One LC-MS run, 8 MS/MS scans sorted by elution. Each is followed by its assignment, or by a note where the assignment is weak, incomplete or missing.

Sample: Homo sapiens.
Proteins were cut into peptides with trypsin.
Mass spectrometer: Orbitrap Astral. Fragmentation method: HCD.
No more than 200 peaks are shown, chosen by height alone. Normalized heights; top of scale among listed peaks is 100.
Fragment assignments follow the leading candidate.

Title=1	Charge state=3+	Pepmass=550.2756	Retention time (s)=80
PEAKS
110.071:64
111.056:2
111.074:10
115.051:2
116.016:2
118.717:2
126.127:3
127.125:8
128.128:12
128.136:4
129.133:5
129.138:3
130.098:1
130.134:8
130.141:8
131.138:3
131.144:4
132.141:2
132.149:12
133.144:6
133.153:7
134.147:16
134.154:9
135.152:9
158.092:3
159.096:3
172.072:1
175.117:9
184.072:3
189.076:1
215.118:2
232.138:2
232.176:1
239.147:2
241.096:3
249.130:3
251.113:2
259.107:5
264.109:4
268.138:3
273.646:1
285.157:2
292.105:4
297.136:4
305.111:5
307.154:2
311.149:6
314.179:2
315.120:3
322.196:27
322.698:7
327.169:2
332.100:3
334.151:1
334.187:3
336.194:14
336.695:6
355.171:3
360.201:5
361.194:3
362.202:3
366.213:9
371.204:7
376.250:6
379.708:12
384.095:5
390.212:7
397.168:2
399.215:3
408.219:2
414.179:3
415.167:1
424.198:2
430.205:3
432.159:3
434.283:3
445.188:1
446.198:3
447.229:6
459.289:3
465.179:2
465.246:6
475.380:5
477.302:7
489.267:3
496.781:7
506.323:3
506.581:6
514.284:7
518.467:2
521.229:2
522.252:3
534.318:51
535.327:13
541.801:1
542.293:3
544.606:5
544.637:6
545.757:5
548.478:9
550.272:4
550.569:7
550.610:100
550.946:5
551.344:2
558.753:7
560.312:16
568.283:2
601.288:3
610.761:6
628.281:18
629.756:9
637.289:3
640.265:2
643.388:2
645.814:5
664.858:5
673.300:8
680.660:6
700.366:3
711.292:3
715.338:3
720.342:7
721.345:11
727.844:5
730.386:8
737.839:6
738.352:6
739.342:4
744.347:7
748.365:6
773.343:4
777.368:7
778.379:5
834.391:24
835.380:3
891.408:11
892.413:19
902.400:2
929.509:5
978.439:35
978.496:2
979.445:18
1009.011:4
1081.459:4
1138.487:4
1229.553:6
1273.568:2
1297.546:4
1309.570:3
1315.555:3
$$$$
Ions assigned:
y1	175.117
y2	232.138
y3	360.201
y4	447.229
y5	560.312
y6	720.342
y7	777.368
y8	834.391
y9	891.408
y10	978.439
y13	1273.568
y13^2+	637.289
b1	376.250
b2	477.302
b3	534.318
b4^2+	336.194
b5^2+	379.708
b6^2+	408.219
b8^2+	465.246
b13^2+	737.839
y1-NH3	158.092
y4-NH3	430.205
y5-H2O	542.293
y13-H2O^2+	628.281
b2-H2O	459.289
b6-H2O^2+	399.215
a3	506.323
precursor-NH3^3+	544.606
precursor^3+	550.272
GG internal	115.051
GGG internal	172.072
GGGC(cam) internal	332.100
imm H	110.071
tag reporter	126.127
tag reporter	127.125
tag reporter	128.128
tag reporter	128.136
tag reporter	129.133
tag reporter	129.138
tag reporter	130.134
tag reporter	130.141
tag reporter	131.138
tag reporter	131.144
tag reporter	132.141
tag reporter	132.149
tag reporter	133.144
tag reporter	133.153
tag reporter	134.147
tag reporter	134.154
tag reporter	135.152
imm H M+1	111.074
b4^2+ M+1	336.695
y10 M+1	979.445
Putative peptide: (tmtpro)-ATGHSGGGC(cam)ISQGR, probability 0.99
Calculated mass: 1647.8072 Da; Error: -1.3 ppm

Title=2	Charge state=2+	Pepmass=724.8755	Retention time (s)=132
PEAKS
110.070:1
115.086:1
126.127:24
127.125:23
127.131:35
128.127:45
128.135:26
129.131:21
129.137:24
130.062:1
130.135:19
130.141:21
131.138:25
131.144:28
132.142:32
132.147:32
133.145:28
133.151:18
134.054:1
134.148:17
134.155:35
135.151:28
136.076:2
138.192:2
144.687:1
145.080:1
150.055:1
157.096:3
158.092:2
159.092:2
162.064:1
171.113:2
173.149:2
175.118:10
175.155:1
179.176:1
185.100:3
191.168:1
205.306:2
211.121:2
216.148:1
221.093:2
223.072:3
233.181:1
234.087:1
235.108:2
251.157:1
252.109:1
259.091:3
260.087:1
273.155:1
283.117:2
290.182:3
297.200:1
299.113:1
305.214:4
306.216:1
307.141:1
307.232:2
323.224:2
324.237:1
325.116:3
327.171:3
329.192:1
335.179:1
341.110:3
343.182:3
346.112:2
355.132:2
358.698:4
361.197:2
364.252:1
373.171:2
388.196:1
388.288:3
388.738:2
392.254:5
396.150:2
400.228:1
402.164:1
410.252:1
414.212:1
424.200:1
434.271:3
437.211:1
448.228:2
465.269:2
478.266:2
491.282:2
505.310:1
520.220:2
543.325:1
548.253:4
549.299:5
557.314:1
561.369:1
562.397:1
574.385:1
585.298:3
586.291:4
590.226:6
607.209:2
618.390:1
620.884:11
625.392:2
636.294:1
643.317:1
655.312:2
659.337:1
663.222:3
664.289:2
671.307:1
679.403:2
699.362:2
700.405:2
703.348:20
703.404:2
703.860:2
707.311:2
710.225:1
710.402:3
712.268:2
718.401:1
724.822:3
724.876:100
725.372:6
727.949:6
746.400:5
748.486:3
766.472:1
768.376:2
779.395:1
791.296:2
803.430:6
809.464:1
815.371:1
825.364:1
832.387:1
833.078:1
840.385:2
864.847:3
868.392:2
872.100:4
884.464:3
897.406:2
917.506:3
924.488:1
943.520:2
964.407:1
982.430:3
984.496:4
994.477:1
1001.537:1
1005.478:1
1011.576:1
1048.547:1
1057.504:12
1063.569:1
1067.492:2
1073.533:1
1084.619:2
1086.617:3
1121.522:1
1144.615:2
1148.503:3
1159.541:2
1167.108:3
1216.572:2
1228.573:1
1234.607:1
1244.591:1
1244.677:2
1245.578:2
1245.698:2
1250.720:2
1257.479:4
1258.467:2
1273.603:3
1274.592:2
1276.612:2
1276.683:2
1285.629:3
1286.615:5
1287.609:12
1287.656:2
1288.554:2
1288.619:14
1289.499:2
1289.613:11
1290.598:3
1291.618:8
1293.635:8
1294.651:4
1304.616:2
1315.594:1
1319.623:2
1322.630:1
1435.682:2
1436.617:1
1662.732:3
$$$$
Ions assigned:
y1	175.118
y3	448.228
y6	703.348
y7	832.387
y9	1057.504
b1	392.254
b4	746.400
b5	803.430
b7	1001.537
y1-NH3	158.092
y7-NH3	815.371
b7-NH3	984.496
a1	364.252
a4	718.401
precursor^2+	724.876
imm W	159.092
whole tag	305.214
tag reporter	126.127
tag reporter	127.125
tag reporter	127.131
tag reporter	128.127
tag reporter	128.135
tag reporter	129.131
tag reporter	129.137
tag reporter	130.135
tag reporter	130.141
tag reporter	131.138
tag reporter	131.144
tag reporter	132.142
tag reporter	132.147
tag reporter	133.145
tag reporter	133.151
tag reporter	134.148
tag reporter	134.155
tag reporter	135.151
whole tag M+1	306.216
precursor^2+ M+1	725.372
Putative peptide: (tmtpro)-SPQEGPTWSR, probability 0.95
Calculated mass: 1447.7380 Da; Error: -1.1 ppm

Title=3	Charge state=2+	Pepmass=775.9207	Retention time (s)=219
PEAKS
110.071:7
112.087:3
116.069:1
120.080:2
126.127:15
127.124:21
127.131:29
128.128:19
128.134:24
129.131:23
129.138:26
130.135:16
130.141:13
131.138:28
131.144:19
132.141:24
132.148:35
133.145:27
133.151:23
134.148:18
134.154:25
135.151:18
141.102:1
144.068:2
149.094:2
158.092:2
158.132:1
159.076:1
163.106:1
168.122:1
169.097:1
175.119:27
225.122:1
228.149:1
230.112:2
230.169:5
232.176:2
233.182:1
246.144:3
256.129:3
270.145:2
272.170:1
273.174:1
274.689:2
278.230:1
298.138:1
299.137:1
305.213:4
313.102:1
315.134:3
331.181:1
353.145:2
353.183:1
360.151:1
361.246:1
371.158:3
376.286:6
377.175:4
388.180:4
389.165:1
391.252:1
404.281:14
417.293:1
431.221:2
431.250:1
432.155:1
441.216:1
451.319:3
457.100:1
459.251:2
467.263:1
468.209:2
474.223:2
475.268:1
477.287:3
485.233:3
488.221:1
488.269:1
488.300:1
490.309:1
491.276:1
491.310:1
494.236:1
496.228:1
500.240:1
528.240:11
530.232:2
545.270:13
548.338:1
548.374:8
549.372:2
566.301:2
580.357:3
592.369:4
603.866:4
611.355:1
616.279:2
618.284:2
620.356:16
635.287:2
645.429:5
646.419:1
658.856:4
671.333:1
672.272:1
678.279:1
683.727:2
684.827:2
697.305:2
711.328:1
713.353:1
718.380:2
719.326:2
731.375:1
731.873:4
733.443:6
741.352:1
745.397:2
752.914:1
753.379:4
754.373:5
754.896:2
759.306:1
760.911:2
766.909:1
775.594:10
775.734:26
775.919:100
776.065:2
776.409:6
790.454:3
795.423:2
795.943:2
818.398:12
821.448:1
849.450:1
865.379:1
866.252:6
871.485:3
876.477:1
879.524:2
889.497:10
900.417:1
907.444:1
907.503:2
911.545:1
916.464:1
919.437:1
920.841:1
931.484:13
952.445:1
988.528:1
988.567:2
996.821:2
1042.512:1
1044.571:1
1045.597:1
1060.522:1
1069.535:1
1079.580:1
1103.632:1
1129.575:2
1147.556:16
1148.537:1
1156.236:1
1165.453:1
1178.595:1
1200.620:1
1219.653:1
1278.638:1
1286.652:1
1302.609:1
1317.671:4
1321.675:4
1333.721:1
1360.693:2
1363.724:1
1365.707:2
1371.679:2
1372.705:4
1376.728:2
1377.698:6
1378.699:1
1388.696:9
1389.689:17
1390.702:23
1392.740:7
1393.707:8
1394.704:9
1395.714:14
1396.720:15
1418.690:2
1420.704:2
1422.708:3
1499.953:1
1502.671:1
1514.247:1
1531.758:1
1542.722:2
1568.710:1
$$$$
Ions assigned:
y1	175.119
y3	377.175
y5	545.270
y7	731.375
y8	818.398
y9	931.484
y10	1060.522
y11	1147.556
b1	404.281
b3	620.356
b4	733.443
b6	907.503
b8	1103.632
b11	1376.728
y1-NH3	158.092
y3-NH3	360.151
y5-NH3	528.240
y7-H2O	713.353
y10-H2O	1042.512
b6-H2O	889.497
b7-H2O	988.567
a1	376.286
a3	592.369
precursor-H2O^2+	766.909
precursor^2+	775.919
PAS internal	256.129
PASD internal	371.158
imm R-NH3	112.087
whole tag	305.213
tag reporter	126.127
tag reporter	127.124
tag reporter	127.131
tag reporter	128.128
tag reporter	128.134
tag reporter	129.131
tag reporter	129.138
tag reporter	130.135
tag reporter	130.141
tag reporter	131.138
tag reporter	131.144
tag reporter	132.141
tag reporter	132.148
tag reporter	133.145
tag reporter	133.151
tag reporter	134.148
tag reporter	134.154
tag reporter	135.151
Putative peptide: (tmtpro)-VSEISSVPASDR, probability 0.99
Calculated mass: 1549.8272 Da; Error: -0.3 ppm

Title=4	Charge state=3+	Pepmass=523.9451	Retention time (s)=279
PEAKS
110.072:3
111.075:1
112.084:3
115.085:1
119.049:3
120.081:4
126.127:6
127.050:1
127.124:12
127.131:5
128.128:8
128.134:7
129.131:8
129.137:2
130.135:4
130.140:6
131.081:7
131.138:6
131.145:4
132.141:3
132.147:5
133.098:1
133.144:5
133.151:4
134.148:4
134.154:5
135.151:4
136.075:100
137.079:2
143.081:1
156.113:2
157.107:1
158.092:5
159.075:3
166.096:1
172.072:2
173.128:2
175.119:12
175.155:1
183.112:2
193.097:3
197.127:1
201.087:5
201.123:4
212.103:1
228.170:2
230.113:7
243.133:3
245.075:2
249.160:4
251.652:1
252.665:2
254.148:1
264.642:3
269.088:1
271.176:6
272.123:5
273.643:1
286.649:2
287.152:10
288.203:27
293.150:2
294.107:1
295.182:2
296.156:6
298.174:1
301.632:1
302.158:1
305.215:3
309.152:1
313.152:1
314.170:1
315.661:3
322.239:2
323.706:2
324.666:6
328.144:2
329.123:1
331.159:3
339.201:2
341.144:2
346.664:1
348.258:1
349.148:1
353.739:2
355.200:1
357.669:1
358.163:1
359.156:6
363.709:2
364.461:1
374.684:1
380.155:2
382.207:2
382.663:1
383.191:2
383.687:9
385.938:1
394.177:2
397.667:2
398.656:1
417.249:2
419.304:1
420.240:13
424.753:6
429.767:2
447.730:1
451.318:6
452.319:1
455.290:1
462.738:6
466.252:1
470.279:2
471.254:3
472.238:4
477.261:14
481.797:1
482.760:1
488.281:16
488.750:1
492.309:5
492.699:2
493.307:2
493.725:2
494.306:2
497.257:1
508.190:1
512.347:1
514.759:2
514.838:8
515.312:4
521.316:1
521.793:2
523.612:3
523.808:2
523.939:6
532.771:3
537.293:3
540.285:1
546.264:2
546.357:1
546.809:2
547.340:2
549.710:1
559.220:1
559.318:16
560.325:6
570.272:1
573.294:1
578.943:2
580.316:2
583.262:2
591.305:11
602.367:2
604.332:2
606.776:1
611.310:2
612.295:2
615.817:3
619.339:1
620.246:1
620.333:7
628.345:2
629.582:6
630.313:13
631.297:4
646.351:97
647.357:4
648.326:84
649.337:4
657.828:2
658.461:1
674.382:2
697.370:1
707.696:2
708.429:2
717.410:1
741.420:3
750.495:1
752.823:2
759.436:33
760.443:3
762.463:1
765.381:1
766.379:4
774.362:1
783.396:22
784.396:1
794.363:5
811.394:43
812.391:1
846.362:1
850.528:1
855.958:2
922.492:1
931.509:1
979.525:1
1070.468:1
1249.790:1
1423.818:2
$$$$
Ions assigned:
y1	175.119
y2	288.203
y3	417.249
y4	488.281
y5	559.318
y6	646.351
y7	759.436
y8	922.492
y9	979.525
b1	420.240
b2	477.261
b3	591.305
b4	648.326
b5	811.394
y1-H2O	157.107
y1-NH3	158.092
y2-NH3	271.176
y4-NH3	471.254
y6-H2O	628.345
y7-H2O	741.420
b3-H2O	573.294
b4-H2O	630.313
b4-NH3	631.297
b5-NH3	794.363
a4	620.333
a5	783.396
AA-CO internal	115.085
SA-CO internal	131.081
AA internal	143.081
SA internal	159.075
GN internal	172.072
IS-CO internal	173.128
IS-H2O internal	183.112
AE internal	201.087
IS internal	201.123
SAA-H2O internal	212.103
SAA internal	230.113
EL internal	243.133
AAE internal	272.123
AEL internal	314.170
SAAE internal	359.156
imm Y	136.075
whole tag	305.215
tag reporter	126.127
tag reporter	127.124
tag reporter	127.131
tag reporter	128.128
tag reporter	128.134
tag reporter	129.131
tag reporter	129.137
tag reporter	130.135
tag reporter	130.140
tag reporter	131.138
tag reporter	131.145
tag reporter	132.141
tag reporter	132.147
tag reporter	133.144
tag reporter	133.151
tag reporter	134.148
tag reporter	134.154
tag reporter	135.151
imm Y M+1	137.079
y5 M+1	560.325
y6 M+1	647.357
y7 M+1	760.443
a5 M+1	784.396
b5 M+1	812.391
Putative peptide: (tmtpro)-DGNGYISAAELR, probability 0.99
Calculated mass: 1568.8119 Da; Error: +1.0 ppm

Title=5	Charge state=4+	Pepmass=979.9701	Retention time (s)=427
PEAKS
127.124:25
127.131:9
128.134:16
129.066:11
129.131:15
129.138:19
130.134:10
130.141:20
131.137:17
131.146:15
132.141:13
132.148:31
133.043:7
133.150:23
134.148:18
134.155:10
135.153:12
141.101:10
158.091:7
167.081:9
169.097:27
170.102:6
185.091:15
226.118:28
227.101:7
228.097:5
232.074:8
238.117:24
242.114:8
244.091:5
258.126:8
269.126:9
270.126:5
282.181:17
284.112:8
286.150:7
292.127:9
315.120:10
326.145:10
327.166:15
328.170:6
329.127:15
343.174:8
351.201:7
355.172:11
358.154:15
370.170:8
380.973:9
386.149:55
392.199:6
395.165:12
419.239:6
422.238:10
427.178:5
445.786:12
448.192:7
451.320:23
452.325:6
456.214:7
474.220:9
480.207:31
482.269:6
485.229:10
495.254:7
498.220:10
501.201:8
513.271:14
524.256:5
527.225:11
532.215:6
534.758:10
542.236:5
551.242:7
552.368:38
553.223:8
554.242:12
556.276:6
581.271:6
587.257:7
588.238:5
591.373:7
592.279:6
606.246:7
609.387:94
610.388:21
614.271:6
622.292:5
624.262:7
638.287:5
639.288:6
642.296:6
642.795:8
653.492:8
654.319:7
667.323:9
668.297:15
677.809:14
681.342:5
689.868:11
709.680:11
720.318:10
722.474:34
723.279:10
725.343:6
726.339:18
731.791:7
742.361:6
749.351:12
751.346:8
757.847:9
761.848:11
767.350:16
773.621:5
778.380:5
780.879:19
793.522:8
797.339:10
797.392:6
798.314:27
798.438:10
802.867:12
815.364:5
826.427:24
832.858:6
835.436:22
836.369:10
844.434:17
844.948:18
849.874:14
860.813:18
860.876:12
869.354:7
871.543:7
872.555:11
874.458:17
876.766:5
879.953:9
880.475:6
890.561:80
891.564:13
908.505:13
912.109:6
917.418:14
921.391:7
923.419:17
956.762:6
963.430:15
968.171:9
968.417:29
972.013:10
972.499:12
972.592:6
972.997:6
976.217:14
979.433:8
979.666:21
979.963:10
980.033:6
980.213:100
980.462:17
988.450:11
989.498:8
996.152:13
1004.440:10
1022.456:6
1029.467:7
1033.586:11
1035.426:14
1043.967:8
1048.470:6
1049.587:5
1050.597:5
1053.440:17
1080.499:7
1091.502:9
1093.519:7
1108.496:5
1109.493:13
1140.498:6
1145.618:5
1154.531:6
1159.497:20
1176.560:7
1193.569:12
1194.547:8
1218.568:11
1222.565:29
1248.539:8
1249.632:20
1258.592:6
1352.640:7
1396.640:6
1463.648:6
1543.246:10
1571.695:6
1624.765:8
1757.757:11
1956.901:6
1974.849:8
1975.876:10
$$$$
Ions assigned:
y1	451.320
y2	552.368
y3	609.387
y4	722.474
y5	793.522
y6	890.561
y6^2+	445.786
y7	1050.597
y16^2+	844.434
y17^2+	879.953
y19^2+	972.013
b4	427.178
b5	498.220
b10	1022.456
b11	1109.493
b12	1222.565
b14	1396.640
b19^2+	923.419
b20	1974.849
y3-H2O	591.373
y6-H2O	872.555
y7-NH3	1033.586
y16-H2O^2+	835.436
b5-H2O	480.207
b6-H2O	551.242
b10-H2O	1004.440
b18-NH3	1757.757
APG internal	226.118
GSP internal	242.114
PGGG internal	269.126
PAL internal	282.181
SFG internal	292.127
PGGGG internal	326.145
PSAA internal	327.166
AC(cam)P internal	329.127
PGAC(cam) internal	386.149
PGAC(cam)PA internal	554.242
PSAATQ internal	556.276
imm C(cam)	133.043
tag reporter	127.124
tag reporter	127.131
tag reporter	128.134
tag reporter	129.131
tag reporter	129.138
tag reporter	130.134
tag reporter	130.141
tag reporter	131.137
tag reporter	131.146
tag reporter	132.141
tag reporter	132.148
tag reporter	133.150
tag reporter	134.148
tag reporter	134.155
tag reporter	135.153
PSAA internal M+1	328.170
y1 M+1	452.325
y3 M+1	610.388
y6 M+1	891.564
Putative peptide: (ac)-AEPSAATQSHSISSSSFGAEPSAPGGGGSPGAC(cam)PALGTK(tmtpro), probability 0.90
Calculated mass: 3915.8506 Da; Error: +0.2 ppm

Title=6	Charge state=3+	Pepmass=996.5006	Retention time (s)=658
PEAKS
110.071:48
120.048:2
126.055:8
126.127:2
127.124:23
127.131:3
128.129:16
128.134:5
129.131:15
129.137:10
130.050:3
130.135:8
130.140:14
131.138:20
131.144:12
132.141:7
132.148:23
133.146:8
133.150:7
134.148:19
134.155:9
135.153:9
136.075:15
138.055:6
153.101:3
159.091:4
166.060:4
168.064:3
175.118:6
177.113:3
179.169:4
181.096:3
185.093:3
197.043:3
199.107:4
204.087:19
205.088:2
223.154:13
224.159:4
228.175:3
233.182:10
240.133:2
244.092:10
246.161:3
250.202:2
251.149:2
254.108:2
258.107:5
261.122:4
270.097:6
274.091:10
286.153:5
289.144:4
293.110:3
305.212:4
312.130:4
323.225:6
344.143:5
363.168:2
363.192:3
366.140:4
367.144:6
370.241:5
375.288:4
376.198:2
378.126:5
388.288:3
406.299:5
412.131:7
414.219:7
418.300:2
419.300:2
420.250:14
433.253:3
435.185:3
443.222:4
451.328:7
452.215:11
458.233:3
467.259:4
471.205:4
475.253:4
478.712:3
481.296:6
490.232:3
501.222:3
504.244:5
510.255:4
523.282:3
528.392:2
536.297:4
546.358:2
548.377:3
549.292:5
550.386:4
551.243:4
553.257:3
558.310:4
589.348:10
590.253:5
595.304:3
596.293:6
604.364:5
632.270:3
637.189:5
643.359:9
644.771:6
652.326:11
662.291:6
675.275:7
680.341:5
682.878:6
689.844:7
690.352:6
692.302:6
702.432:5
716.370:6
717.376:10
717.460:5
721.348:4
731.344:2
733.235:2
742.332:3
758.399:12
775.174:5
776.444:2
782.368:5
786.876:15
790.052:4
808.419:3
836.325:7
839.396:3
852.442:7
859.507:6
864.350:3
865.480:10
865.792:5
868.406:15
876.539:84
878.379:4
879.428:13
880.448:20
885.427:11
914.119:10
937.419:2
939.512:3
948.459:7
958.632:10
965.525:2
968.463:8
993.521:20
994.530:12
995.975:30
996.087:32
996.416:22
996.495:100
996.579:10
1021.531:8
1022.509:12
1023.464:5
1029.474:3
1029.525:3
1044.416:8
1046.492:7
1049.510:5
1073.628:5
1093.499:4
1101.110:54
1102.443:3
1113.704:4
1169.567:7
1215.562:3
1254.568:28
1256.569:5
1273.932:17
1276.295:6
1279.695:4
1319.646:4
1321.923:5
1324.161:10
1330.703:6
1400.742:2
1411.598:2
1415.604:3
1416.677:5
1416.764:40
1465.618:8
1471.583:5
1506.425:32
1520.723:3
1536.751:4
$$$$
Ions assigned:
y1	175.118
y8	876.539
y14	1416.764
b2	549.292
b4	717.376
b5	880.448
b6	993.521
y8-NH3	859.507
a5	852.442
a6	965.525
GAE internal	258.107
PLGAIH internal	589.348
imm H	110.071
imm Y	136.075
tag reporter	126.127
tag reporter	127.124
tag reporter	127.131
tag reporter	128.129
tag reporter	128.134
tag reporter	129.131
tag reporter	129.137
tag reporter	130.135
tag reporter	130.140
tag reporter	131.138
tag reporter	131.144
tag reporter	132.141
tag reporter	132.148
tag reporter	133.146
tag reporter	133.150
tag reporter	134.148
tag reporter	134.155
tag reporter	135.153
b6 M+1	994.530
Putative peptide: (tmtpro)-EDPAYLHYYDPAGAEDPLGAIHLR, probability 0.90
Calculated mass: 2986.4786 Da; Error: +0.5 ppm

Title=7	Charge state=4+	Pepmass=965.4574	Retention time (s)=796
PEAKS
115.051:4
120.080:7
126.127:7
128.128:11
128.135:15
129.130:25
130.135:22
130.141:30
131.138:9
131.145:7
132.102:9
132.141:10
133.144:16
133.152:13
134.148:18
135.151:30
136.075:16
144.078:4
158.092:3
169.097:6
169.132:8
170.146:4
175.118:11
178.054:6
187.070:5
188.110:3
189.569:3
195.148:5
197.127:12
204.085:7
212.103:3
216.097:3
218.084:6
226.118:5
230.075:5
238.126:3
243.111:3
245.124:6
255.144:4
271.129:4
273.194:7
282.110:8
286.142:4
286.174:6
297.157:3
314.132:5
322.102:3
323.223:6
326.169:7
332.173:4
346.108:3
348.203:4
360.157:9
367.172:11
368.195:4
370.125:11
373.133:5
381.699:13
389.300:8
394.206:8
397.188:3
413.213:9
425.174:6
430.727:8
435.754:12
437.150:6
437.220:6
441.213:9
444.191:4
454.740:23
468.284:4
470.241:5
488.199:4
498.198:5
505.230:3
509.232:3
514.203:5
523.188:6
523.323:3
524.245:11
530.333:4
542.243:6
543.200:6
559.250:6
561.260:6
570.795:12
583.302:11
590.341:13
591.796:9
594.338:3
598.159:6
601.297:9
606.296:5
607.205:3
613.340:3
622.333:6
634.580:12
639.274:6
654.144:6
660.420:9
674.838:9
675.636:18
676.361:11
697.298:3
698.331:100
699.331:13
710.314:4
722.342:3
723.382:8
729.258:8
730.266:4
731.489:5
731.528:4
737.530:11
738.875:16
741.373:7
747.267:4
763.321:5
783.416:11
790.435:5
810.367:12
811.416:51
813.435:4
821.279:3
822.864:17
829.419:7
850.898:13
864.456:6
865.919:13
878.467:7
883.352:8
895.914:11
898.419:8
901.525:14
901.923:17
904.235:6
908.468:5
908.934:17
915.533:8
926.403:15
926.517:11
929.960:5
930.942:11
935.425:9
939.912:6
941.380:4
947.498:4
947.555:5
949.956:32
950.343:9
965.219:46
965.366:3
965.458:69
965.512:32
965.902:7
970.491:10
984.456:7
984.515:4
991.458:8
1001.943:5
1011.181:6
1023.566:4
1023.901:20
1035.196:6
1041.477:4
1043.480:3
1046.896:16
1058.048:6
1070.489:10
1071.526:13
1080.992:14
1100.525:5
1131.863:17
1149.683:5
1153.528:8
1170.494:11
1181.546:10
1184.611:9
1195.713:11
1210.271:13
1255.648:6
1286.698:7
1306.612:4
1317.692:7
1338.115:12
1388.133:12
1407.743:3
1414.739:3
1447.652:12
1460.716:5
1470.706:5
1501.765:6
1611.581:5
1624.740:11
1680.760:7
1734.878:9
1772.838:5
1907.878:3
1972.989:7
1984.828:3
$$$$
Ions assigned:
y1	175.118
y10	1306.612
b3	622.333
b4	723.382
b6	908.468
b7	1071.526
b8	1184.611
b9	1255.648
y1-NH3	158.092
a3	594.338
precursor^4+	965.458
imm F	120.080
imm Y	136.075
tag reporter	126.127
tag reporter	128.128
tag reporter	128.135
tag reporter	129.130
tag reporter	130.135
tag reporter	130.141
tag reporter	131.138
tag reporter	131.145
tag reporter	132.141
tag reporter	133.144
tag reporter	133.152
tag reporter	134.148
tag reporter	135.151
Putative peptide: (tmtpro)-STETGQYLAM(ox)DTDGLLYGSQTPNEEC(cam)LFLER, probability 0.60

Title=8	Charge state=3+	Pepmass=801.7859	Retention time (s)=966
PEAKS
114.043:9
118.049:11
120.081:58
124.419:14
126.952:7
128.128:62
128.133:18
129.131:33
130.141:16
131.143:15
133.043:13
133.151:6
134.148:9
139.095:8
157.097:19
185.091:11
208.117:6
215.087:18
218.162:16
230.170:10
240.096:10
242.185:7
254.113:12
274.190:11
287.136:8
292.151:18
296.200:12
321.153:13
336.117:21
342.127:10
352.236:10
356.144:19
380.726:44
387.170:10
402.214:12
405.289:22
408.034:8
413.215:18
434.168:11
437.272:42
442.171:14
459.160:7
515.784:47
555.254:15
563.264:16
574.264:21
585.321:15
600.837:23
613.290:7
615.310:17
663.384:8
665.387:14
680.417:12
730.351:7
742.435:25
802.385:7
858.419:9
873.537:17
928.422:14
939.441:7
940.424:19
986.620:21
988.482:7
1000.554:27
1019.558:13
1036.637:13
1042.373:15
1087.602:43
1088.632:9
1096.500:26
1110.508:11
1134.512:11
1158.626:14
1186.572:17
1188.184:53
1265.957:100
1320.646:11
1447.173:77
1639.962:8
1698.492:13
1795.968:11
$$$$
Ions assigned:
y2	274.190
y9	1000.554
y10	1087.602
y11	1158.626
b6	873.537
b7	986.620
b5-H2O	742.435
imm C(cam)	133.043
tag reporter	128.128
tag reporter	128.133
tag reporter	129.131
tag reporter	130.141
tag reporter	131.143
tag reporter	133.151
tag reporter	134.148
Putative peptide: (tmtpro)-ASPLSLLQMASPSGLC(cam)VLVR, probability 0.90
Calculated mass: 2402.3350 Da; Error: +0.4 ppm